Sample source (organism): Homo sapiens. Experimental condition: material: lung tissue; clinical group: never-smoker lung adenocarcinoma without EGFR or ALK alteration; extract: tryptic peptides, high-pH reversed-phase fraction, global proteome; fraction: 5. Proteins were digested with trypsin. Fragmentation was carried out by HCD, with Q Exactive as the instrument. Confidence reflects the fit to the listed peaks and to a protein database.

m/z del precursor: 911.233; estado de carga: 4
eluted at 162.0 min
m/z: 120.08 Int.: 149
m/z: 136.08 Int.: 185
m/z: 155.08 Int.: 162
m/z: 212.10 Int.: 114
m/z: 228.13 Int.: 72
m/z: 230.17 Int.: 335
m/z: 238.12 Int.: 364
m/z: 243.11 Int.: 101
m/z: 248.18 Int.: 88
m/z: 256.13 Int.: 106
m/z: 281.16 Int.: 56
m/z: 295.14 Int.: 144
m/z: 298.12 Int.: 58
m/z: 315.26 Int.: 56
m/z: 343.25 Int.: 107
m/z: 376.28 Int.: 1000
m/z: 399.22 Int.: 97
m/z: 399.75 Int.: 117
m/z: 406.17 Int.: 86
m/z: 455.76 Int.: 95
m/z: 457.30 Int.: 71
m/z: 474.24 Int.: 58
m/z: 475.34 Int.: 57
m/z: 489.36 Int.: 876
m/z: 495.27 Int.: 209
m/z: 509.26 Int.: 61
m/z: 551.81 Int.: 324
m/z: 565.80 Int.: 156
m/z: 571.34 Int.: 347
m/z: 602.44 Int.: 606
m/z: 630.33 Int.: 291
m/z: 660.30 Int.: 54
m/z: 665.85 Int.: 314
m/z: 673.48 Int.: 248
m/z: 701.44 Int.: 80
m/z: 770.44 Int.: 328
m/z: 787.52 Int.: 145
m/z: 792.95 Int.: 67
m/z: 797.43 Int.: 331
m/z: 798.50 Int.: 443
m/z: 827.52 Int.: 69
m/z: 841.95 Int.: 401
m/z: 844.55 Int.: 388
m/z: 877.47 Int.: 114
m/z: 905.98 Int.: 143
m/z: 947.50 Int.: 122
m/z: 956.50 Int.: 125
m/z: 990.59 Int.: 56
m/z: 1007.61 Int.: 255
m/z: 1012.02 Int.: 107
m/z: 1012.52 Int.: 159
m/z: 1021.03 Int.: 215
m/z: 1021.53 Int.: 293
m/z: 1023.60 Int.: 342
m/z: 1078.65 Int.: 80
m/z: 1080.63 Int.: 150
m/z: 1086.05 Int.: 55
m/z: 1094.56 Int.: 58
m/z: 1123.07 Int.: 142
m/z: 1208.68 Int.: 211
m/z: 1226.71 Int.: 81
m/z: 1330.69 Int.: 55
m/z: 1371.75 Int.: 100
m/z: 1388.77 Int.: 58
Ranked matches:
  [TMT6plex]-INNPELLGQYM[Oxidation]IDAGTEFGPGTAYGNALIK[TMT6plex] - 98%
Elemental formula: C158[13C]8H259N37[15N]2O50S; Taxon: Homo sapiens; Measured neutral mass: 3640.903 Da; Order not shown by the fragments: P4-E5, M11-T22
Fragment annotation:
376.28,y1
489.36,y2
602.44,y3
673.48,y4
787.52,y5
844.55,y6
1007.61,y7
1078.65,y8
343.25,b1
457.30,b2
571.34,b3
797.43,b5
1023.60,b7
1080.63,b8
1208.68,b9
1371.75,b10
827.52,y6-NH3
990.59,y7-NH3
315.26,a1
155.08,internal GP
212.10,internal NP
238.12,internal PGT-H2O
243.11,internal GNA
256.13,internal PGT
406.17,internal AYGN
120.08,imm(F)
136.08,imm(Y)
230.17,intact tag